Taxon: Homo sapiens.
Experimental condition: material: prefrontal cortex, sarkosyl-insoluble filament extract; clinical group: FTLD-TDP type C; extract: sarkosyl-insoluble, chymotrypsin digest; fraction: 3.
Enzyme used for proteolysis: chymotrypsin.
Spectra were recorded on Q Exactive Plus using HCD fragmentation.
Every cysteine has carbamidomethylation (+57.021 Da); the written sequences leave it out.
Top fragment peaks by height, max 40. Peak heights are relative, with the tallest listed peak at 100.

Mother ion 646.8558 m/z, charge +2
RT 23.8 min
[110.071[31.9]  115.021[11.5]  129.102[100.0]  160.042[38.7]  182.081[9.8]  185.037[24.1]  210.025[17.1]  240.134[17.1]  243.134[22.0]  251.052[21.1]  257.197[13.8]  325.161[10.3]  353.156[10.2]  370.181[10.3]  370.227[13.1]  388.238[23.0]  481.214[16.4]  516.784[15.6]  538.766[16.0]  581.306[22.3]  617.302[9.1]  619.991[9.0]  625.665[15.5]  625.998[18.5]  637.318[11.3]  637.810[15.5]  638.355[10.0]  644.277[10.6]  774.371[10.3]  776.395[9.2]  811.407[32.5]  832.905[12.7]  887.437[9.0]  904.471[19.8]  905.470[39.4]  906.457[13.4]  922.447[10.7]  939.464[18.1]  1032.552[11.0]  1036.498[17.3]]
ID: KKMPQYQKEL
Estimated probability: 99%
Mods: none | Elemental formula: C58H97N15O16S | Calculated mass: 1291.6958 Da | Intensity explained: 29% | Observed mass: 1291.697 Da | Residues the ladder does not order: P4-Q7
Fragment matches:
y2-H2O: 243.134
b2: 257.197
b3-H2O: 370.227
b3: 388.238
b8++: 516.784
b9++: 581.306
internal PQYQKE: 774.371
b7-NH3: 887.437
b7: 904.471
y7: 905.470
b8: 1032.552
y8: 1036.498